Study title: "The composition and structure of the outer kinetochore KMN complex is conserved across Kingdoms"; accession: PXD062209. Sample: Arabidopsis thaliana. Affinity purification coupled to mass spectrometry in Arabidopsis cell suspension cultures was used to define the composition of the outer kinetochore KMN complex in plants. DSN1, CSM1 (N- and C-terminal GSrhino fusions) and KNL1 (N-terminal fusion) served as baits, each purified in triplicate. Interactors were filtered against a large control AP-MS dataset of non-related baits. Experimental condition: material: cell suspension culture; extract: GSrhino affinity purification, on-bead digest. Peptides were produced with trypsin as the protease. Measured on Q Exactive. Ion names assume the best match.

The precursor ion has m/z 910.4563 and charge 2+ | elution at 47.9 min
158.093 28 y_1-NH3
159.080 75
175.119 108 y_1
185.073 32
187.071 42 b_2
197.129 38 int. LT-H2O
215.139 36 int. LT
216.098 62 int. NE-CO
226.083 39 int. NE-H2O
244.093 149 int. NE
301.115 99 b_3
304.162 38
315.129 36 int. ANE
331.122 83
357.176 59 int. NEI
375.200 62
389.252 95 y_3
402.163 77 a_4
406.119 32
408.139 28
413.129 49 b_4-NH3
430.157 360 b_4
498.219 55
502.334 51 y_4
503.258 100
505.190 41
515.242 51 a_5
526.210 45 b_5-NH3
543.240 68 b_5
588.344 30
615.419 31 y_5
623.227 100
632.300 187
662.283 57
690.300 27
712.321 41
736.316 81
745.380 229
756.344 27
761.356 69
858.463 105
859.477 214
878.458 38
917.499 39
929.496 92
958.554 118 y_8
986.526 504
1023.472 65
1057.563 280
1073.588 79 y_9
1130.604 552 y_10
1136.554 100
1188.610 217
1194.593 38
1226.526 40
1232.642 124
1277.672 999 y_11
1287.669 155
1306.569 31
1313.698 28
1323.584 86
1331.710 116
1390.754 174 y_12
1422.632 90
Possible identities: {"DANEIFGDVDELLTIR": "almost certain, 99%"}
Modified residues: none
Molecular formula: C79H126N20O29
Monoisotopic mass: 1818.9000 Da
Precursor error: -1.0 ppm
Explained intensity: 48%
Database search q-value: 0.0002
Order not fixed by the main ion series: D1-A2, V9-E11, T14-I15